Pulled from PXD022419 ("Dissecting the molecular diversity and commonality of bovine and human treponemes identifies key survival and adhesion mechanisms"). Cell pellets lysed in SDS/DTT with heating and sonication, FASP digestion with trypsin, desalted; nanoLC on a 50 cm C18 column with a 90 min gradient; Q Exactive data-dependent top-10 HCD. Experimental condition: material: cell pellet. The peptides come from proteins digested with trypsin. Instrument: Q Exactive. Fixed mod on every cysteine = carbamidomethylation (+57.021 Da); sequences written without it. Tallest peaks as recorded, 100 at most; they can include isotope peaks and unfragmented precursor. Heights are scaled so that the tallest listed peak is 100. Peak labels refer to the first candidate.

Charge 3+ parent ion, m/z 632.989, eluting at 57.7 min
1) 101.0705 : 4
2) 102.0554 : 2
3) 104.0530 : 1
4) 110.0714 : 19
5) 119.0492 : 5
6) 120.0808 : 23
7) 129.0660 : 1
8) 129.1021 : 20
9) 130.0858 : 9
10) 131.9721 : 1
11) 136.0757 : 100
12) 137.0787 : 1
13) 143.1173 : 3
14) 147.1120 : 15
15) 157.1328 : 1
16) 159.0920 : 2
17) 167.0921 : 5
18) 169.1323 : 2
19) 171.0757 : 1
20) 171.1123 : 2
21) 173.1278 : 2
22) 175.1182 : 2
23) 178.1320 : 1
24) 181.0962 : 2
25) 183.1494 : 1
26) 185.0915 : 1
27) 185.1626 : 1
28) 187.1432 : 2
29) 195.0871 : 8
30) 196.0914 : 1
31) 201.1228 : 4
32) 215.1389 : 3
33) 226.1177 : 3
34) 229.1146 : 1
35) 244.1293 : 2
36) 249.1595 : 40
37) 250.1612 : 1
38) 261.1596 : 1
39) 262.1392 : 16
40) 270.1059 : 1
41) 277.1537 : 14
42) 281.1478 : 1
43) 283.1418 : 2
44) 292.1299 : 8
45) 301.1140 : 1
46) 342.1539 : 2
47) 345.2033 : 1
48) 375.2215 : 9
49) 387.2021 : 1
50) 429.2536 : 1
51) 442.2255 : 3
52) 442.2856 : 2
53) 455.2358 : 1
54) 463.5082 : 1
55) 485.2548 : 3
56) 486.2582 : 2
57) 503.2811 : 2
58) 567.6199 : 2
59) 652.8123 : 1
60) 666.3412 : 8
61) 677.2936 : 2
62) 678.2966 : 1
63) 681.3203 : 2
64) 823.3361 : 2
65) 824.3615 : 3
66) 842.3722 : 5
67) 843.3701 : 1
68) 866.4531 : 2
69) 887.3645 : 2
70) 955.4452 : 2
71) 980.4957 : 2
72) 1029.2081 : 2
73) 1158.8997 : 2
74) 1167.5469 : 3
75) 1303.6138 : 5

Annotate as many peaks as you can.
[(147.1120, "y1 +K"), (262.1392, "y2 +D"), (375.2215, "y3 +I"), (503.2811, "y4 +Q"), (666.3412, "y5 +Y"), (866.4531, "y7 +SI"), (980.4957, "y8 +N"), (1303.6138, "y11 +HGE"), (277.1537, "b2 +LY"), (129.1021, "y1-H2O"), (130.0858, "y1-NH3"), (244.1293, "y2-H2O"), (249.1595, "a2"), (167.0921, "int GH-CO"), (173.1278, "int SI-CO"), (195.0871, "int GH"), (201.1228, "int SI"), (229.1146, "int ID"), (261.1596, "int LF"), (292.1299, "int YQ"), (301.1140, "int GEN"), (342.1539, "int FGH"), (455.2358, "int LFGH"), (101.0705, "imm(Q)"), (102.0554, "imm(E)"), (110.0714, "imm(H)"), (120.0808, "imm(F)"), (136.0757, "imm(Y)"), (137.0787, "imm(Y) M+1"), (196.0914, "int GH M+1"), (250.1612, "a2 M+1")]

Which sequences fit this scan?
LYLFGHGENSIYQIDK (confidence 0.99)

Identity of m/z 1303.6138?
Peak m/z 1303.6138 -> y11: the last 11 residues (HGENSIYQIDK), charge 1+.

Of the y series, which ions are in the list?
y1, y2, y3, y4, y5, y7, y8 and y11.